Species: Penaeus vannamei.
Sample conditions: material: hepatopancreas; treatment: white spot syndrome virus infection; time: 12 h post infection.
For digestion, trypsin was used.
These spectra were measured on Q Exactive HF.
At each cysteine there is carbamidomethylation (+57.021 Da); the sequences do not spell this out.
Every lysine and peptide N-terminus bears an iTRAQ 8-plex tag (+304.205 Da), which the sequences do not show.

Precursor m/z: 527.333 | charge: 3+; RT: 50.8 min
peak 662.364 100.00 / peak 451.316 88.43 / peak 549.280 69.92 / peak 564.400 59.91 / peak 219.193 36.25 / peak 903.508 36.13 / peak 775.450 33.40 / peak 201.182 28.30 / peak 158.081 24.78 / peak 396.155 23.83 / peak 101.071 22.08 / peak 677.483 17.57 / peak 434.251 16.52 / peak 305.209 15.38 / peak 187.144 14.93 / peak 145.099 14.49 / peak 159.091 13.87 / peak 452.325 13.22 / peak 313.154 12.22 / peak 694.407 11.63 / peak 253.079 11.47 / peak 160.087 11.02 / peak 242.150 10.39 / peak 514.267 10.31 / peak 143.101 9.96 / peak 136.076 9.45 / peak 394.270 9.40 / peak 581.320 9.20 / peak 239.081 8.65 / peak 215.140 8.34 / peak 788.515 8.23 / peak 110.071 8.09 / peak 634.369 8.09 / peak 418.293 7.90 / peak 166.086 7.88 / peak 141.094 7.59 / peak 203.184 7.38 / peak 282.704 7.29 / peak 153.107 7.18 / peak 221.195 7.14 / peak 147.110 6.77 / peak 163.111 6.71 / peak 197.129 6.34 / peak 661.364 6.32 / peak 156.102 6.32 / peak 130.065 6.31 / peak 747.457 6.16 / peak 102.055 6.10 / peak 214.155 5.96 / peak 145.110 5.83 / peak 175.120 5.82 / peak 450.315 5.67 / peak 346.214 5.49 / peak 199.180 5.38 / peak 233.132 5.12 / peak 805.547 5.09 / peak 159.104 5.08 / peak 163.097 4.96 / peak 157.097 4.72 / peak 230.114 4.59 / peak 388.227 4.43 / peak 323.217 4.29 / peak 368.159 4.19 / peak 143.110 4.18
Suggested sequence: EDLIQILK, 99%
Modifications: only the fixed ones; Chemical formula: C58[13C]14H126N16[15N]2O20; Theoretical neutral mass: 1578.9806 Da; Backbone bonds with an ion: 7 of 7; Protein: Putative transcription elongation factor SPT6-like isoform X2 (C7M84_009153, A0A3R7QA02); Protein positions: 820-827; Precursor neutral mass: 1578.977 Da; Order not shown by the fragments: none
Fragment assignments: {"101.07": "imm Q", "102.06": "imm E", "214.16": "internal IQ-CO", "242.15": "internal IQ", "282.70": "y2++", "305.21": "whole tag", "434.25": "b1", "451.32": "y1", "549.28": "b2", "564.40": "y2", "634.37": "a3", "662.36": "b3", "677.48": "y3", "747.46": "a4", "775.45": "b4", "788.52": "y4-NH3", "805.55": "y4", "903.51": "b5"}